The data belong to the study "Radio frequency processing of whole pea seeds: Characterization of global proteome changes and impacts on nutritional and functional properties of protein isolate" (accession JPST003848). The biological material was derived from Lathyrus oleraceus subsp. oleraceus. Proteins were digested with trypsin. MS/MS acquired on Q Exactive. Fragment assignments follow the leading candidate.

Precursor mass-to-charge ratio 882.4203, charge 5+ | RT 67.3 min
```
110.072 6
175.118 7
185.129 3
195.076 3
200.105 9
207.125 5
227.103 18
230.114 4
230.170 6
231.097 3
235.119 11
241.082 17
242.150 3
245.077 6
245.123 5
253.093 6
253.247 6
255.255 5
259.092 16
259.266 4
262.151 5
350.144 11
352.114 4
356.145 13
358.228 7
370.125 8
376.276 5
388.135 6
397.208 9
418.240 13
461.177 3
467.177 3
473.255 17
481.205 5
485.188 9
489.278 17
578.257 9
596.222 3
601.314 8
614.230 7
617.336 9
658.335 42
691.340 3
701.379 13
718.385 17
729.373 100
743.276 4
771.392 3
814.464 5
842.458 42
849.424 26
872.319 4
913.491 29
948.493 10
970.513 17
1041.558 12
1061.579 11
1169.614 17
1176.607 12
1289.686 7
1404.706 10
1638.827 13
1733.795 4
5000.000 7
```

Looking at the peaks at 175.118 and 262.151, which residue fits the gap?
The gap equals 87.033 and corresponds to serine (S), which has a residue mass of 87.032.

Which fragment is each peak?
175.12 y1, 262.15 y2, 418.24 y4, 489.28 y5, 617.34 y6, 718.39 y7, 849.42 y8, 948.49 y9, 1061.58 y10, 1176.61 y11, 1289.69 y12, 1404.71 y13, 771.39 y14^2, 1638.83 y15, 358.23 b1, 473.26 b2, 601.31 b3, 658.34 b4, 729.37 b5, 842.46 b6, 913.49 b7, 970.51 b8, 1041.56 b9, 1169.61 b10, 245.12 y2-NH3, 701.38 a5, 814.46 a6, 185.13 internal AI, 200.11 internal AQ, 207.13 internal PH-CO, 227.10 internal PE, 230.11 internal TQ, 231.10 internal ET, 235.12 internal PH, 241.08 internal EE-H2O, 242.15 internal GAI, 245.08 internal DE, 253.09 internal HD, 259.09 internal EE, 350.14 internal PHD, 356.15 internal PEE, 370.13 internal EEE-H2O, 388.14 internal EEE, 481.21 internal HDID, 485.19 internal PEEE, 578.26 internal PHDID, 614.23 internal PEEEE, 691.34 internal PHDIDL, 743.28 internal PEEEEE, 110.07 Imm-H, 230.17 intact tag

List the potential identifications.
[TMT6plex]-QDQGAIAGAQPEEEEEEVDETGVEPHDIDLVMTQAGVSR
Conf.: 99%

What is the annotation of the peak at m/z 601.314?
You are looking at b3 at m/z 601.314, which corresponds to the first 3 residues (QDQ), charge 1+.

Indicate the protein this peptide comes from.
NAC-A/B domain-containing protein (KIW84_052230, A0A9D5AEM8, Pisum sativum), residues 166 to 204.